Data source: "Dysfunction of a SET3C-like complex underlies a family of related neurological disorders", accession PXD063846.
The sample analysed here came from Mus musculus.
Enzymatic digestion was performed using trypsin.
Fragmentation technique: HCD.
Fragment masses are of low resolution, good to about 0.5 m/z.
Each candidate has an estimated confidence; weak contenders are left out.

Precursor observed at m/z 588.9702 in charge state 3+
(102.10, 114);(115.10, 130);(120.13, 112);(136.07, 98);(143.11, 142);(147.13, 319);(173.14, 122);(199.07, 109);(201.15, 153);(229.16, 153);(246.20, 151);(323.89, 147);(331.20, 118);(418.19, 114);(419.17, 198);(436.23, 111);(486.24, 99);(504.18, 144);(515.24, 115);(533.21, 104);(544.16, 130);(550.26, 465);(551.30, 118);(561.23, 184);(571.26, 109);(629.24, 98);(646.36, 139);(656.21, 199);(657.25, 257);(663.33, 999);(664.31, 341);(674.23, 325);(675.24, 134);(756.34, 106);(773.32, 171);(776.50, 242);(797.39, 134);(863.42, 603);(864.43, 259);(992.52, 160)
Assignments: 147.13 [y(1)], 246.20 [y(2)], 436.23 [y(3)], 550.26 [y(4)], 663.33 [y(5)], 776.50 [y(6)], 863.42 [y(7)], 992.52 [y(8)], 143.11 [b(2)], 504.18 [b(5)], 561.23 [b(6)], 674.23 [b(7)], 773.32 [b(8)], 229.16 [y(2)-NH3], 418.19 [y(3)-H2O], 419.17 [y(3)-NH3], 544.16 [b(6)-NH3], 657.25 [b(7)-NH3], 756.34 [b(8)-NH3], 115.10 [a(2)], 486.24 [b(10)-H2O^2 or b(5)-H2O], 533.21 [y(4)-NH3 or a(6)], 656.21 [b(7)-H2O or b(13)-H2O^2], 551.30 [y(4) M+1], 664.31 [y(5) M+1], 675.24 [b(7) M+1], 864.43 [y(7) M+1]
Best hit: AASNC[+57.0215]GIVESILNW[+3.9949]VK [high, 90%]
Modified residues: carbamidomethylation on C5 and oxidation to kynurenine on W14 | Chemical formula: C76H125N21O25S | Source protein: DNA topoisomerase 2-beta (Top2b, Q64511) | Organism: Mus musculus | Precursor neutral mass: 1763.889 Da | Order taken from the database: S3-C5